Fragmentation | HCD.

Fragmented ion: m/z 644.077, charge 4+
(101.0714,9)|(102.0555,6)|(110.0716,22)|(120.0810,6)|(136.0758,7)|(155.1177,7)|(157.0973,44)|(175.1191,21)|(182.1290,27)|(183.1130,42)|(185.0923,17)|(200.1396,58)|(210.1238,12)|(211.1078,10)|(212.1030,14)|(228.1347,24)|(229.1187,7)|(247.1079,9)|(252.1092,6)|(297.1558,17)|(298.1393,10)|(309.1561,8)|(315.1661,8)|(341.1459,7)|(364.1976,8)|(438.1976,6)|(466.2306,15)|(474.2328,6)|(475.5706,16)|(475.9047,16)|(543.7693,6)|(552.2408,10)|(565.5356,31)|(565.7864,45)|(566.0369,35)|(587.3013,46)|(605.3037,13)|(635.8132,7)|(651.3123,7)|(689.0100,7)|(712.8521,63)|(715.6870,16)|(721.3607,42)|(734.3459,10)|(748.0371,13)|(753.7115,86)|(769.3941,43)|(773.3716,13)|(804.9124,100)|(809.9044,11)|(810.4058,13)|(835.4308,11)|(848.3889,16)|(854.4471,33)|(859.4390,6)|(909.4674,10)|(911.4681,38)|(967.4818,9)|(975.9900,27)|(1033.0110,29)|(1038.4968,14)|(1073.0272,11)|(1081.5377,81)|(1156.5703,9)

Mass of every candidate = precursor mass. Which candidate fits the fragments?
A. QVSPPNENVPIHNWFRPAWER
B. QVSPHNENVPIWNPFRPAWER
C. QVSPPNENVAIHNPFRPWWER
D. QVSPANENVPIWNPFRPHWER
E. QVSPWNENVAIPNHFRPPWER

Selected: C, QVSPPNENVAIHNPFRPWWER. Matched b and y ions stand at 12 for A, 6 for B, 17 for C, 9 for D and 7 for E.

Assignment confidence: 99%
What each peak is:
- 175.1191: y1
- 773.3716: y5
- 587.3013: y8^2+
- 712.8521: y10^2+
- 475.5706: y10^3+
- 769.3941: y11^2+
- 804.9124: y12^2+
- 854.4471: y13^2+
- 911.4681: y14^2+
- 975.9900: y15^2+
- 1033.0110: y16^2+
- 689.0100: y16^3+
- 1081.5377: y17^2+
- 721.3607: y17^3+
- 753.7115: y18^3+
- 565.5356: y18^4+
- 228.1347: b2
- 315.1661: b3
- 1156.5703: y8-NH3
- 635.8132: y9-NH3^2+
- 967.4818: y15-NH3^2+
- 1073.0272: y17-NH3^2+
- 210.1238: b2-H2O
- 211.1078: b2-NH3
- 297.1558: b3-H2O
- 298.1393: b3-NH3
- 605.3037: b6-H2O
- 734.3459: b7-H2O
- 848.3889: b8-H2O
- 101.0714: a1
- 200.1396: a2
- 157.0973: int SP-CO
- 185.0923: int SP
- 212.1030: int PN
- 252.1092: int HN
- 309.1561: int PPN
- 341.1459: int PNE
- 438.1976: int PPNE
- 552.2408: int PPNEN
- 651.3123: int PPNENV
- 102.0555: Imm-E
- 110.0716: Imm-H
- 120.0810: Imm-F
- 475.9047: y10^3+ isotope
- 565.7864: y18^4+ isotope
- 566.0369: y18^4+ 2nd isotope